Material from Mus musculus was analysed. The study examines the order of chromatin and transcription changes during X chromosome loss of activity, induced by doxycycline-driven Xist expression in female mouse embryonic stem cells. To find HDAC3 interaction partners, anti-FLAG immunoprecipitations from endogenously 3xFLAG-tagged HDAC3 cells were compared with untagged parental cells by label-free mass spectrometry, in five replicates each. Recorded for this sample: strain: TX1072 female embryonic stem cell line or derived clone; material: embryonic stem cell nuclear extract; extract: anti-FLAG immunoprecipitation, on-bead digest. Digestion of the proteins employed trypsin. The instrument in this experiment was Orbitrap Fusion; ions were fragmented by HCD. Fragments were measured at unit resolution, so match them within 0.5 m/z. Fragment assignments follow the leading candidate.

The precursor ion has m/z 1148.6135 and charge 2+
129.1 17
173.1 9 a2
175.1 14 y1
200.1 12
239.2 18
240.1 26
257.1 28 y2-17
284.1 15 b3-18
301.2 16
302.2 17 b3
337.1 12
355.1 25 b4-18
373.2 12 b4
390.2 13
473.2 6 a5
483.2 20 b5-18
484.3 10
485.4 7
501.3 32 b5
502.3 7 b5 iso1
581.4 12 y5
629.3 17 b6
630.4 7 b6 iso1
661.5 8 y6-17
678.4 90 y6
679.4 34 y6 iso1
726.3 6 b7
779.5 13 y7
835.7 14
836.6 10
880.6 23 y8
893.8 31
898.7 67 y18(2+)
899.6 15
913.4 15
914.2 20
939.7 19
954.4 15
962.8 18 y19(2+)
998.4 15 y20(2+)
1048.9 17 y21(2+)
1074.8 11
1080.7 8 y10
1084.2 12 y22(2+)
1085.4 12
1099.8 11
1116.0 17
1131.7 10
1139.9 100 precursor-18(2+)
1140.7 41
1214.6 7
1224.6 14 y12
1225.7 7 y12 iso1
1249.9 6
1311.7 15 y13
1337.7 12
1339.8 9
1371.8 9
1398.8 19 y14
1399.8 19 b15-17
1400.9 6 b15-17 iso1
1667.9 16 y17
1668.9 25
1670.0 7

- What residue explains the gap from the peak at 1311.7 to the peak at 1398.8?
  The match is serine (S): gap 87.1, residue mass 87.0.

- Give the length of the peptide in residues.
  Length: 23 residues.

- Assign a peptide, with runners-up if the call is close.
  EATAQKPTASSGSTVTTPPPLVR (0.99)